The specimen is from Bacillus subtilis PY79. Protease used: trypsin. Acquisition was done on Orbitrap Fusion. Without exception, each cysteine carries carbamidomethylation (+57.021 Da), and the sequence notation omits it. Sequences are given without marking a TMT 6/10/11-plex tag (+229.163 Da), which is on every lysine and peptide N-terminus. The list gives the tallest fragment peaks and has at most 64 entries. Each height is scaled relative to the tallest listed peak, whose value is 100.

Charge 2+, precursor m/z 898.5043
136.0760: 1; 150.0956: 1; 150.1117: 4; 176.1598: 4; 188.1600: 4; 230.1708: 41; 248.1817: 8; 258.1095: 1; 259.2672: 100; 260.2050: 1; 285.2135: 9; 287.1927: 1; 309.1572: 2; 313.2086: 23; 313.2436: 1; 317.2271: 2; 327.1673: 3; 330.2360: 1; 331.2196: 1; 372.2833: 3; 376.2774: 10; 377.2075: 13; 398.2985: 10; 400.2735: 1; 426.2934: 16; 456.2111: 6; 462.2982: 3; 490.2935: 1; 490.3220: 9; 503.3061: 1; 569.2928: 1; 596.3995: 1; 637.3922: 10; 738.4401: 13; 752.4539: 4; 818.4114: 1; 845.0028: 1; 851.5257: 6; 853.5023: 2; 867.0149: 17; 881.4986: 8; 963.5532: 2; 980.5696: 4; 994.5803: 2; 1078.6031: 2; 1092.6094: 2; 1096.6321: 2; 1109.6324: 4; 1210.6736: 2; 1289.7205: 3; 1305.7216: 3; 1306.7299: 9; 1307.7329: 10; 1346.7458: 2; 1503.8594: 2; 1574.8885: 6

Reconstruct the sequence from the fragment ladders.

The uncharged mass of the precursor at m/z 898.5043 (2+) is 1794.994 Da.

y ladder, read from the C-terminal end, beginning with water plus a proton (19.018):
y1 376.2774: +357.2596 = K(+229.16)
y2 490.3220: +114.0446 = N
y3 637.3922: +147.0702 = F
y4 738.4401: +101.0479 = T
y5 851.5257: +113.0856 = L/I
y6 980.5696: +129.0439 = E
y? 1306.7299: +326.1603 = a gap, left open
What is left from the last y ion to MH+: 489.27 = a gap (could be L/I + M(+15.99), or P + Y, after taking off the terminal +229.16, in either order)

b series, N-terminal end first, starting from the mass of a proton (1.007):
b1 377.2075: +376.2002 = M(+15.99) with the terminal +229.16
b2 490.2935: +113.0860 = L/I

Reading, N- to C-terminus: M[Oxidation]L[326.1603]ELTFNK (unresolved stretches are given as masses). Leu and Ile weigh the same, so both are written L.

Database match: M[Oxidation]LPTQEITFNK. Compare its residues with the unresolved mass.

PTQ accounts for the 326.1603 gap (calc. 326.159).
The whole peptide comes to 1794.996 Da, against 1794.994 measured.

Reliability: confident
Marked peaks: 376.2774 y1; 490.3220 y2; 637.3922 y3; 738.4401 y4; 851.5257 y5; 980.5696 y6; 1306.7299 y9; 377.2075 b1; 490.2935 b2; 426.2934 b2-64; 752.4539 b5-64; 881.4986 b6-64; 994.5803 b7-64; 462.2982 a2; 230.1708 tag ion; 1307.7329 y9 isotope